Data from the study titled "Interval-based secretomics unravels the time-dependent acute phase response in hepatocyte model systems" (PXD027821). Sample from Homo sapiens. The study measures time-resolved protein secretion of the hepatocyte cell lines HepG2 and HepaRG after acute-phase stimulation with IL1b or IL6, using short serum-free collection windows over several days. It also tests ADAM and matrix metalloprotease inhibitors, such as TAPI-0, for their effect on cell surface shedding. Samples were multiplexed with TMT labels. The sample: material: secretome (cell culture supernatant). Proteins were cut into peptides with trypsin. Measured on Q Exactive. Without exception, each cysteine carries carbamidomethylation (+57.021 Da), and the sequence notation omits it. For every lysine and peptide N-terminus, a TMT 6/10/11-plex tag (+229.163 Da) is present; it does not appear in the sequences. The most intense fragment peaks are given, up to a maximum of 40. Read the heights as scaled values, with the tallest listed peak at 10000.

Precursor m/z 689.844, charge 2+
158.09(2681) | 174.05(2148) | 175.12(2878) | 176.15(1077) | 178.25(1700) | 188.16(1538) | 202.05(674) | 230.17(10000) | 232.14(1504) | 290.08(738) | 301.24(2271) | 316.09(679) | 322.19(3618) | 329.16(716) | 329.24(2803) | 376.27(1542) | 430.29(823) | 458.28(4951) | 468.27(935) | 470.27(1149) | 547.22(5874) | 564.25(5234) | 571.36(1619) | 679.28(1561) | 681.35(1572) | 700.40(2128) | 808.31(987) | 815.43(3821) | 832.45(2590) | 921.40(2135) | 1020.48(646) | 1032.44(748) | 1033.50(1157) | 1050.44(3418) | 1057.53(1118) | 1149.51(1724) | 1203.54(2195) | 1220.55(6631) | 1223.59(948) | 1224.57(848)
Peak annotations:
mz,ion
175.12,y1+
232.14,y2+
564.25,y4+
679.28,y5+
808.31,y6+
921.40,y7+
1050.44,y8+
329.24,b1+
458.28,b2+
571.36,b3+
700.40,b4+
815.43,b5+
1033.50,b6+
158.09,y1-NH3+
329.16,y3-NH3+
547.22,y4-NH3+
1032.44,y8-H2O+
301.24,a1+
430.29,a2+
230.17,whole tag
Match: VELEDW[+31.9898]NGR, 0.90
Chemical formula: C56[13C]4H92N15[15N]O21
Matched intensity: 63%
Cleavages seen: 8 of 8
Organism: Homo sapiens
Residues the ladder does not order: none